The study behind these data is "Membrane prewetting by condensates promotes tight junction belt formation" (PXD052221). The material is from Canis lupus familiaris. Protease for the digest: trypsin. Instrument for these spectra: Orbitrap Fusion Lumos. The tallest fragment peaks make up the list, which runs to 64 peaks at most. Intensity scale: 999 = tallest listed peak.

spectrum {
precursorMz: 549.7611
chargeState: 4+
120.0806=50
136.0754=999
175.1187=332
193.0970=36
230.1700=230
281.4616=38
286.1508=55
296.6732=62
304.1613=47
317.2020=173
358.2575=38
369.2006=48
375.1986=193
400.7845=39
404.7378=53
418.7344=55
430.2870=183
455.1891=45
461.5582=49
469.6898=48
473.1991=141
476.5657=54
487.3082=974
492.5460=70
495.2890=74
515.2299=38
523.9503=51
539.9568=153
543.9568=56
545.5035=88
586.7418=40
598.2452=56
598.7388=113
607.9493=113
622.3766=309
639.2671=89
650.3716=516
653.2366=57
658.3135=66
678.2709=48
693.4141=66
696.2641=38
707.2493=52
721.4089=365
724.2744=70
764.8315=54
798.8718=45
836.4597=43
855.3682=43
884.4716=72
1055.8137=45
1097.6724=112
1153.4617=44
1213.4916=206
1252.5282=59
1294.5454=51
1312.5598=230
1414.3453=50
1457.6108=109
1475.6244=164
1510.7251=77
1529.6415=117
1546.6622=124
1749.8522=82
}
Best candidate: (tmt)-SLGYAYVNFQQPADAER plus a calcium ion in place of two protons (+37.947 Da), site not determined (90%)
Precursor neutral mass: 2195.015 Da
Peak labels:
mz,ion
120.08,imm(F)
136.08,imm(Y)
175.12,y1
230.17,cleaved tag
286.15,y2-H2O
304.16,y2
317.20,b1
375.20,y3
430.29,b2
487.31,b3
545.50,p-NH3 4+
598.25,y10-H2O 2+
598.74,y10-NH3 2+
622.38,a4
650.37,b4
693.41,a5
696.26,y6
721.41,b5
764.83,y13-H2O 2+
855.37,y14 2+
884.47,b6
1213.49,y10
1294.55,y11-H2O
1312.56,y11
1457.61,y12-H2O
1475.62,y12
1529.64,y13-NH3
1546.66,y13